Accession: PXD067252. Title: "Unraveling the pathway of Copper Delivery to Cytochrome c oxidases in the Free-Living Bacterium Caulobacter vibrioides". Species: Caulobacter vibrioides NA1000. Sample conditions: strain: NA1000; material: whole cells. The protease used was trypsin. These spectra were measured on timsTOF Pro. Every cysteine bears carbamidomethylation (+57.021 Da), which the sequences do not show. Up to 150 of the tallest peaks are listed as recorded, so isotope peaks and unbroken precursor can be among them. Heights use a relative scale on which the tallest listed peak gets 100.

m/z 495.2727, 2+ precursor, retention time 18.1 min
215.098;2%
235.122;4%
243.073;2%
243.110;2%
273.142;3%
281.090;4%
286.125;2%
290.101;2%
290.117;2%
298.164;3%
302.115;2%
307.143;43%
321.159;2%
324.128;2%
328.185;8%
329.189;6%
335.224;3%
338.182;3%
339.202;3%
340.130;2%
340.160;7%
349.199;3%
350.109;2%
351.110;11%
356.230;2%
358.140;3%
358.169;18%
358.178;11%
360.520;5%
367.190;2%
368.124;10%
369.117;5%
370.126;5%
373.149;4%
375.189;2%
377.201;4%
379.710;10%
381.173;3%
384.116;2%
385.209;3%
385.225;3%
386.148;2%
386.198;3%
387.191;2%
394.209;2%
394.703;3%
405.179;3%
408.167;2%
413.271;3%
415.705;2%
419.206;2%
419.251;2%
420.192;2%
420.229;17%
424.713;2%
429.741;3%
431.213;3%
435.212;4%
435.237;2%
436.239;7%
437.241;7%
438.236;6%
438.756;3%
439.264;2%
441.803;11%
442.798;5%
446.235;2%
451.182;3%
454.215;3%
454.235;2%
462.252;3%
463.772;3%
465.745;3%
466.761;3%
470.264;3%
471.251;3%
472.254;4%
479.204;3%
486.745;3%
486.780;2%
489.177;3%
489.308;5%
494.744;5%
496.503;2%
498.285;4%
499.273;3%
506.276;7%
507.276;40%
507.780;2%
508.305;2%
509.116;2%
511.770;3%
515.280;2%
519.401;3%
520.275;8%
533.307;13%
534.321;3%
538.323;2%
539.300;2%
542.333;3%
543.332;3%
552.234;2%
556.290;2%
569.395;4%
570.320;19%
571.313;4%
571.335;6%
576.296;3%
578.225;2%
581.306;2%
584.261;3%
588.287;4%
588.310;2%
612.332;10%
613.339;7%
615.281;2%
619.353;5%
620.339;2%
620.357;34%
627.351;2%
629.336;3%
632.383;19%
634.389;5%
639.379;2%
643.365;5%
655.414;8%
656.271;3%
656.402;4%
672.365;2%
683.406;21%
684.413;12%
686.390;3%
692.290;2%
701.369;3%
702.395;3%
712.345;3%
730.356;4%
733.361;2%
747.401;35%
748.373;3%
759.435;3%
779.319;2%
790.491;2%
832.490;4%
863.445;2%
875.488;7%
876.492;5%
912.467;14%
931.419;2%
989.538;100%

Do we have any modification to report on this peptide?
No modification to report.

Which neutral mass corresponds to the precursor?
Result 988.531 Da; calc: (m/z − 1.00728) × 2.

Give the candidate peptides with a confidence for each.
GGKDVLICK
Conf.: highly likely, 90%

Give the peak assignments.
{"989.538": "p", "307.143": "y(2)", "747.401": "y(6)", "683.406": "b(7)", "570.320": "b(6)", "632.383": "y(5)", "358.169": "b(4)", "420.229": "y(3)", "533.307": "y(4)", "684.413": "b(7) 13C", "328.185": "int DVL", "340.160": "b(4)-H2O", "875.488": "y(7)", "876.492": "y(7) 13C", "429.741": "y(7)-NH3²⁺", "466.761": "y(8)²⁺", "290.117": "y(2)-NH3"}

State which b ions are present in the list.
b4, b6 and b7.

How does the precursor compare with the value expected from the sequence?
Theoretical m/z = 495.2761, thus error = -6.8 ppm.

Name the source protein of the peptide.
Uncharacterized protein (CCNA_02219, A0A0H3C9A3), residues 252 to 260.